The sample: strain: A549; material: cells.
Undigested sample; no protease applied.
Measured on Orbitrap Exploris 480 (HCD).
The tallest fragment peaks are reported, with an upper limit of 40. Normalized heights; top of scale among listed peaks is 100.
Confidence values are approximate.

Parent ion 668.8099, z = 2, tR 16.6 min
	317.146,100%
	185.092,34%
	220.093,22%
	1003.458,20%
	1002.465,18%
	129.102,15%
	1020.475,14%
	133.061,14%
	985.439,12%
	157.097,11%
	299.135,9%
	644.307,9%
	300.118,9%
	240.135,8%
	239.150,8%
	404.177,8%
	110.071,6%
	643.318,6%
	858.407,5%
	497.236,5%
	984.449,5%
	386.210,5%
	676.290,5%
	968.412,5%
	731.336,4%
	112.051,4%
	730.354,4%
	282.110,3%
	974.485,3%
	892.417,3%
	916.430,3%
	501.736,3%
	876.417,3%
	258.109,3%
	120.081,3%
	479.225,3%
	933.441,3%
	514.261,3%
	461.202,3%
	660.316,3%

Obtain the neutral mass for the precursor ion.
With 1.00728 as the proton mass, (m/z − 1.00728) × 2 = 1335.605 Da.

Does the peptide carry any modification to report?
No modifications to list.

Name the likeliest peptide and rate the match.
QKEQFSQGSPSN
Certainty: very high

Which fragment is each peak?
317.146 [y3], 185.092 [internal-SP], 220.093 [y2], 1002.465 [b9-18], 1020.475 [b9], 133.061 [y1], 157.097 [internal-SP-28], 299.135 [y3-18], 644.307 [b5-17], 300.118 [y3-17], 240.135 [b2-17], 239.150 [b2-18], 404.177 [y4], 643.318 [b5-18], 858.407 [b7-18], 497.236 [b4-17], 676.290 [y7], 731.336 [b6-17], 730.354 [b6-18], 501.736 [b9-18(2+)], 876.417 [b7], 258.109 [internal-EQ], 120.081 [imm(F)], 933.441 [b8], 514.261 [b4], 461.202 [y5]